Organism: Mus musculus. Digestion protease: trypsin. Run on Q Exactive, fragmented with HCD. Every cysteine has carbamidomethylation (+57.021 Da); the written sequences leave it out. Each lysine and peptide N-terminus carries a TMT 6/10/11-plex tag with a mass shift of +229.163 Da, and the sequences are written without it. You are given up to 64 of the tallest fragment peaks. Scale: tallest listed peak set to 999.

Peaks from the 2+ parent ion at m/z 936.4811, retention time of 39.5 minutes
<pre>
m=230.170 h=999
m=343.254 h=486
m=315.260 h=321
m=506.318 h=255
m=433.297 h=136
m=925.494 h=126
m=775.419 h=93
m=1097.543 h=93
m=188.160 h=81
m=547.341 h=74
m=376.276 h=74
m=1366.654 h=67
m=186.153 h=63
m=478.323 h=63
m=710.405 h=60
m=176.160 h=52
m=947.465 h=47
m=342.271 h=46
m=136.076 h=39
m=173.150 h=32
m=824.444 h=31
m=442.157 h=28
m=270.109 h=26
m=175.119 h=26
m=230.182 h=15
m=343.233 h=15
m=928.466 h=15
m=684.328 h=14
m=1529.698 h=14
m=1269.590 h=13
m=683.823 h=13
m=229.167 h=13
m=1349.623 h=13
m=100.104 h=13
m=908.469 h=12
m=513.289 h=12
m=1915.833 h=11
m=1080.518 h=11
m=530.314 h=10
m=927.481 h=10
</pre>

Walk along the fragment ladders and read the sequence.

The uncharged mass of the precursor at m/z 936.4811 (2+) is 1870.948 Da.

y fragments, read from the C-terminus, starting with one water and one proton (19.018):
y1 376.276: +357.258 = K(+229.16)
y2 433.297: +57.021 = G
y3 547.341: +114.044 = N
y4 710.405: +163.064 = Y
y5 824.444: +114.039 = N
y6 925.494: +101.050 = T
y8 1097.543: +172.049 = a gap (could be D + G, in either order)
y10 1269.590: +172.047 = a gap (could be D + G, in either order)
y11 1366.654: +97.064 = P
y12 1529.698: +163.044 = Y
Beyond the last y ion, up to the whole peptide (MH+): 342.26 = L/I with the terminal +229.16

b ions in order from the N-terminus, measured from a proton (1.007):
b1 343.254: +342.247 = L/I with the terminal +229.16
b2 506.318: +163.064 = Y
b? 775.419: +269.101 = residues left unassigned
b? 947.465: +172.046 = a gap (could be D + G, in either order)

These singly charged ions give only part of the sequence: LYP[172.047][172.046]TNYNGK. Read L as L or I.

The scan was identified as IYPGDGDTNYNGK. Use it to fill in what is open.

172.047 = GD (calculated 172.048)
172.046 = GD (calculated 172.048)
Total: 1870.947 Da calculated, 1870.948 Da from the precursor.

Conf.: 99%
Peak annotations:
- 376.276: y1
- 433.297: y2
- 547.341: y3
- 710.405: y4
- 824.444: y5
- 925.494: y6
- 1097.543: y8
- 1269.590: y10
- 1366.654: y11
- 683.823: y11++
- 1529.698: y12
- 343.254: b1
- 506.318: b2
- 775.419: b5
- 947.465: b7
- 530.314: y3-NH3
- 908.469: y6-NH3
- 1080.518: y8-NH3
- 1349.623: y11-NH3
- 315.260: a1
- 478.323: a2
- 927.481: precursor-H2O++
- 270.109: PGD internal
- 442.157: PGDGD internal
- 136.076: Y immonium
- 230.170: cleaved tag
- 684.328: y11++ 13C